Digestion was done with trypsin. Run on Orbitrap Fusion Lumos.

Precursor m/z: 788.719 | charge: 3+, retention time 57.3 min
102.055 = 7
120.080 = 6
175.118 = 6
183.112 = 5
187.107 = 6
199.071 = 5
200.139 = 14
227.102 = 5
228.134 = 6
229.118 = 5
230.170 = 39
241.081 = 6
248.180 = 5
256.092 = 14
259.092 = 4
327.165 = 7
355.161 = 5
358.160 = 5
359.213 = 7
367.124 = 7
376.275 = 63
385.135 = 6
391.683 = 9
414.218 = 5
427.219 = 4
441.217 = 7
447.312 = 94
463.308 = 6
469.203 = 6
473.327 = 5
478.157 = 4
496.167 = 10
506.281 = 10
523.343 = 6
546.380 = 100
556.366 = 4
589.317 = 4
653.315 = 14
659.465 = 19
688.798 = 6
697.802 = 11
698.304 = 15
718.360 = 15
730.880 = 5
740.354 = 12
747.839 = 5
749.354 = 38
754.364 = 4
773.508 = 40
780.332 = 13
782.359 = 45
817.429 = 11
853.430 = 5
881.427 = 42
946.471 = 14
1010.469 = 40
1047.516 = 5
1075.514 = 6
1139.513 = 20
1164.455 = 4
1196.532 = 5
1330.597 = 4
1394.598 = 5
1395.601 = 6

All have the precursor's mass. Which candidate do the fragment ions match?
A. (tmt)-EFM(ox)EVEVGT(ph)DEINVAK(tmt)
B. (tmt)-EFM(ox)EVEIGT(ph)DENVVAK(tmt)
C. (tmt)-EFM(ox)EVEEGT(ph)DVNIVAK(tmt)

C fits best. The b and y ions that match come to 10 for A, 9 for B and 13 for C.

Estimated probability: 99%
Fragment annotation:
m/z 102.06: imm. E
m/z 120.08: imm. F
m/z 200.14: NI-CO internal
m/z 228.13: NI internal
m/z 229.12: EV internal
m/z 230.17: tag ion
m/z 241.08: EE-H2O internal
m/z 259.09: EE internal
m/z 358.16: EVE internal
m/z 359.21: b1
m/z 376.28: y1
m/z 447.31: y2
m/z 506.28: b2
m/z 546.38: y3
m/z 589.32: b3-CH4SO
m/z 653.32: b3
m/z 659.47: y4
m/z 718.36: b4-CH4SO
m/z 754.36: a4
m/z 773.51: y5
m/z 782.36: b4
m/z 817.43: b5-CH4SO
m/z 853.43: a5
m/z 881.43: b5
m/z 946.47: b6-CH4SO
m/z 1010.47: b6
m/z 1075.51: b7-CH4SO
m/z 1139.51: b7
m/z 1196.53: b8
m/z 1394.60: b10-H3PO4
m/z 1395.60: b10-H3PO4 isotope